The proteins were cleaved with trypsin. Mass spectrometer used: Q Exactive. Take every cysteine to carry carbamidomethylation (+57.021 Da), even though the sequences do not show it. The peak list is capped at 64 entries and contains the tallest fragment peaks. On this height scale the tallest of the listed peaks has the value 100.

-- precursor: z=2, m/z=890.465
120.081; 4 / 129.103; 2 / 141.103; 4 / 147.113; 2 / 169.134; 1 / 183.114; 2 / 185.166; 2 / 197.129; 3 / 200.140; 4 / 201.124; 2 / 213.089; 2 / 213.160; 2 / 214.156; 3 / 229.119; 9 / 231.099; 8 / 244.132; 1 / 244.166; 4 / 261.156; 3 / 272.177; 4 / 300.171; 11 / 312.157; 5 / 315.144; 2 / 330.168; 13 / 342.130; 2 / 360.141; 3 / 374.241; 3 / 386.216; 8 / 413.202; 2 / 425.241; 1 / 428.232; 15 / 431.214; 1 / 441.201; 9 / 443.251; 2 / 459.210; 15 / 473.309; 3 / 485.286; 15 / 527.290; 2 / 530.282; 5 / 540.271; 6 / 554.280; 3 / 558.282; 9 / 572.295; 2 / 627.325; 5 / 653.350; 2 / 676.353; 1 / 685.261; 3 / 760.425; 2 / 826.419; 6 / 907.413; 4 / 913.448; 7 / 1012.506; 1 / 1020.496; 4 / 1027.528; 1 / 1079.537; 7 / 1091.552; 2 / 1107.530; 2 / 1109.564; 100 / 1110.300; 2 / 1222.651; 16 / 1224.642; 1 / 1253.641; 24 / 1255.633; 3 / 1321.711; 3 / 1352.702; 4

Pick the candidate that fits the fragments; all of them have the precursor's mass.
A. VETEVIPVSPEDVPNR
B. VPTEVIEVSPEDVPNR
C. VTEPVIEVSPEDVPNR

Best fit: A
Counting the matched b and y ions gives 12 for A, 6 for B and 7 for C.

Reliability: 99%
Assigned peaks: 169.134 [int(PV-CO)]; 185.166 [int(VI-CO)]; 197.129 [int(PV)]; 201.124 [a2]; 213.089 [int(ET-H2O)]; 213.160 [int(VI)]; 229.119 [b2]; 231.099 [int(ET)]; 312.157 [b3-H2O]; 330.168 [b3]; 342.130 [int(PED)]; 360.141 [int(ETE)]; 386.216 [y3]; 413.202 [int(VSPE)]; 431.214 [a4]; 441.201 [b4-H2O]; 443.251 [int(TEVI)]; 459.210 [b4]; 485.286 [y4]; 530.282 [a5]; 540.271 [b5-H2O]; 558.282 [b5]; 653.350 [b6-H2O]; 826.419 [y7]; 913.448 [y8]; 1012.506 [y9]; 1091.552 [y10-H2O]; 1109.564 [y10]; 1222.651 [y11]; 1321.711 [y12]